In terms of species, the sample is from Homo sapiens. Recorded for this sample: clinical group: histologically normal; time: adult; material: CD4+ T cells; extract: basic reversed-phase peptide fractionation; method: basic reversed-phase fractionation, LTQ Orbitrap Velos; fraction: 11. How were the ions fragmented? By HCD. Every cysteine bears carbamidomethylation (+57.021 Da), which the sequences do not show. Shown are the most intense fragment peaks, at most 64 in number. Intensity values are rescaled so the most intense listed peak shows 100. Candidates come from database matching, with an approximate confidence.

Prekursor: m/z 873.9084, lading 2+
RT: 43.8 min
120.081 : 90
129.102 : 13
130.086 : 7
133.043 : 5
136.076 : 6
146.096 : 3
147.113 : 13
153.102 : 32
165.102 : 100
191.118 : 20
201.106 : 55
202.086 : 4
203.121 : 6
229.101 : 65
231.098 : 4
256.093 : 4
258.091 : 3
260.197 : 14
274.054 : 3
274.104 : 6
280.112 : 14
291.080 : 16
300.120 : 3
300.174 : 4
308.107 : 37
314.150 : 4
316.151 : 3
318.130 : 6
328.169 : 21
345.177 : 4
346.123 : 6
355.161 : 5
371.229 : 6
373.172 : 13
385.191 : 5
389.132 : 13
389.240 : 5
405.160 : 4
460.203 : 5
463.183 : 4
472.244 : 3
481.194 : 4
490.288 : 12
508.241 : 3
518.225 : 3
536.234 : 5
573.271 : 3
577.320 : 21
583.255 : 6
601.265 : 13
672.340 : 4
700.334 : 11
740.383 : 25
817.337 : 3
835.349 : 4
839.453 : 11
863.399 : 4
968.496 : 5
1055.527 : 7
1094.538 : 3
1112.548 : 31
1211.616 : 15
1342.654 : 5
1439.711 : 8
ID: FCPMVGSEVYSTEIK, probability 0.99
Mods: only the fixed ones | Monoisotopic mass: 1745.8004 Da | Mass error: +1.0 ppm | Cleavages seen: 13 of 14 | Protein match: RuvB-like 1 (RUVBL1, Q9Y265) | Residues: 93-107 | Species: Homo sapiens | Measured neutral mass: 1745.802 Da | Order not fixed by the main ion series: F1-C2
Fragment matches: 120.081 imm(F), 129.102 y1-H2O, 130.086 y1-NH3, 133.043 imm(C(cam)), 136.076 imm(Y), 147.113 y1, 201.106 PM-CO internal, 229.101 PM internal, 231.098 TE internal, 256.093 GSE-H2O internal, 258.091 CP internal, 260.197 y2, 274.104 GSE internal, 280.112 a2, 300.120 STE-H2O internal, 308.107 b2, 316.151 SEV internal, 318.130 STE internal, 328.169 PMV internal, 371.229 y3-H2O, 373.172 VGSE internal, 385.191 PMVG internal, 389.132 CPM internal, 389.240 y3, 405.160 b3, 481.194 YSTE internal, 490.288 y4, 577.320 y5, 601.265 PMVGSE internal, 740.383 y6, 839.453 y7, 968.496 y8, 1055.527 y9, 1094.538 y10-H2O, 1112.548 y10, 1211.616 y11, 1342.654 y12, 1439.711 y13